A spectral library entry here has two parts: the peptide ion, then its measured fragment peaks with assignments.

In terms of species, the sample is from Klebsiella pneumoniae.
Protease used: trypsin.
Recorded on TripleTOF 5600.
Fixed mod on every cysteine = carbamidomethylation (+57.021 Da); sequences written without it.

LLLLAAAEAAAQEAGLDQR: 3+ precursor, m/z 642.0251
86.092 : 0.45
136.053 : 0.25
136.067 : 0.27
199.085 : 0.12
199.178 : 0.49 = a2
200.096 : 0.12
201.083 : 0.20
214.115 : 0.13
226.109 : 0.12
227.171 : 0.50
230.111 : 0.14
241.078 : 0.15
254.112 : 0.12 = AAE-H2O internal
256.150 : 0.15
269.122 : 0.12
272.123 : 0.22 = AAE internal
286.144 : 0.22 = y5-NH3²⁺
294.103 : 0.12
296.161 : 0.20
298.135 : 0.15
298.212 : 0.30 = LLA internal
303.172 : 1.00 = y2
303.197 : 0.22
314.159 : 0.19
327.196 : 0.13
340.254 : 0.17 = b3
341.113 : 0.11
341.243 : 0.12
343.160 : 0.16 = AAAE internal
366.273 : 0.15
369.167 : 0.17
369.251 : 0.12 = LLAA internal
385.211 : 0.15
396.176 : 0.11
411.209 : 0.12
414.196 : 0.16 = GLDQ internal
418.206 : 0.16 = y3
454.339 : 0.11
467.241 : 0.15
482.331 : 0.13
495.302 : 0.10
508.357 : 0.08
527.285 : 0.10
553.350 : 0.12
553.401 : 0.17
588.310 : 0.44 = y5
596.301 : 0.11
598.355 : 0.08
640.366 : 0.20
659.353 : 0.57 = y6
659.387 : 0.15
666.472 : 0.08
669.394 : 0.13
770.381 : 0.12 = y7-H2O
788.378 : 0.22 = y7
788.416 : 0.15
795.497 : 0.15 = b8
824.511 : 0.10
899.450 : 0.10
916.461 : 0.11 = y8
917.446 : 0.08
970.499 : 0.07
987.484 : 0.15 = y9
988.458 : 0.11
1123.579 : 0.07
1258.584 : 0.10 = y12
1283.605 : 0.10
P(correct): 99%

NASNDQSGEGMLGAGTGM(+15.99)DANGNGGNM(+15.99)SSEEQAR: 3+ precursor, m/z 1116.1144
238.082 : 0.08
244.093 : 0.14 = DQ internal
246.156 : 0.43 = y2
255.109 : 0.07 = b3-H2O
256.093 : 0.09 = b3-NH3
273.119 : 0.08 = b3
281.124 : 0.04
299.135 : 0.06
313.115 : 0.06
317.109 : 0.10 = SND internal
320.092 : 0.12 = GM(+15.99)D internal
326.145 : 0.04
357.188 : 0.08 = y3-NH3
358.136 : 0.09 = NDQ internal
363.133 : 0.04 = GTGM(+15.99) internal
370.136 : 0.06 = b4-NH3
374.215 : 0.57 = y3
384.149 : 0.04
410.131 : 0.04
421.141 : 0.04 = TGM(+15.99)D internal
424.146 : 0.07
445.166 : 0.09 = SNDQ internal
450.127 : 0.07
460.150 : 0.13
484.181 : 0.06 = b5-H2O
485.170 : 0.09 = b5-NH3
485.250 : 0.06 = y4-H2O
502.189 : 0.13 = b5
503.258 : 0.68 = y4
531.189 : 0.07
532.193 : 0.08
549.200 : 0.07
550.195 : 0.04
578.184 : 0.10
588.209 : 0.07
595.220 : 0.10
596.201 : 0.08
606.224 : 0.07
612.240 : 0.04 = b6-H2O
613.225 : 0.10 = b6-NH3
632.302 : 0.46 = y5
659.242 : 0.07
682.244 : 0.09
699.274 : 0.07 = b7-H2O
700.250 : 0.12 = b7-NH3
703.310 : 0.04
717.282 : 0.11 = b7
719.333 : 0.69 = y6
756.277 : 0.07
757.278 : 0.09 = b8-NH3
788.365 : 0.12 = y7-H2O
789.349 : 0.10 = y7-NH3
806.366 : 1.00 = y7
868.313 : 0.06
886.327 : 0.09 = b9-NH3
889.409 : 0.29
903.341 : 0.04 = b9
925.343 : 0.07
935.388 : 0.07 = y8-H2O
942.359 : 0.07 = b10-H2O
943.342 : 0.10 = b10-NH3
953.405 : 0.25 = y8
986.417 : 0.07
1000.402 : 0.04
1003.452 : 0.16 = y9-CH4SO
1004.441 : 0.07
1043.431 : 0.06 = y21²⁺
1060.470 : 0.29 = y10-CH4SO
1067.444 : 0.16 = y9
1073.405 : 0.07 = b11-H2O
1074.396 : 0.09 = b11-NH3
1091.413 : 0.08 = b11
1100.473 : 0.10
1124.469 : 0.21 = y10
1164.463 : 0.07 = y11-NH3
1181.490 : 0.50 = y11
1187.470 : 0.07 = b12-NH3
1231.537 : 0.13 = y12-CH4SO
1261.498 : 0.04 = b13
1271.524 : 0.09
1278.503 : 0.07 = y12-NH3
1288.553 : 0.35 = y13-CH4SO
1290.551 : 0.07
1295.528 : 0.13 = y12
1297.516 : 0.07
1317.521 : 0.07
1335.535 : 0.12 = y13-NH3
1352.551 : 0.28 = y13
1385.570 : 0.15
1402.610 : 0.19
1403.591 : 0.13
1449.565 : 0.10 = y14-NH3
1456.610 : 0.07
1466.581 : 0.22 = y14
1473.634 : 0.11 = y15-CH4SO
1537.638 : 0.09 = y15
1538.614 : 0.08
1571.622 : 0.09
1588.655 : 0.07 = y16-CH4SO
1652.642 : 0.09 = y16
P(correct): 99%

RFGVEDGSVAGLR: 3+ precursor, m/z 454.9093
98.097 : 0.07
102.055 : 0.15 = imm E
110.072 : 0.16
112.087 : 0.04 = imm R-NH3
116.071 : 0.05
120.081 : 0.18 = imm F
124.076 : 0.04
127.051 : 0.05
129.103 : 0.16
136.062 : 0.23
136.075 : 0.04
143.118 : 0.05 = VA-CO internal
158.092 : 0.14 = y1-NH3
159.092 : 0.07
171.113 : 0.05 = VA internal
175.119 : 0.34 = y1
212.140 : 0.13
227.066 : 0.05
239.089 : 0.12
242.075 : 0.04
259.155 : 0.05
271.176 : 0.08 = y2-NH3
288.203 : 0.05 = y2
310.187 : 0.06
345.225 : 0.36 = y3
359.241 : 0.04
361.199 : 0.13 = b3
394.984 : 0.04
399.234 : 0.07 = y4-NH3
416.262 : 1.00 = y4
432.271 : 0.32 = a4
436.335 : 0.07
460.267 : 0.40 = b4
515.333 : 0.22 = y5
572.356 : 0.14
589.309 : 0.16 = b5
602.365 : 0.05 = y6
704.335 : 0.16 = b6
761.351 : 0.11 = b7
830.380 : 0.19 = b8-H2O
848.383 : 0.14 = b8
P(correct): 99%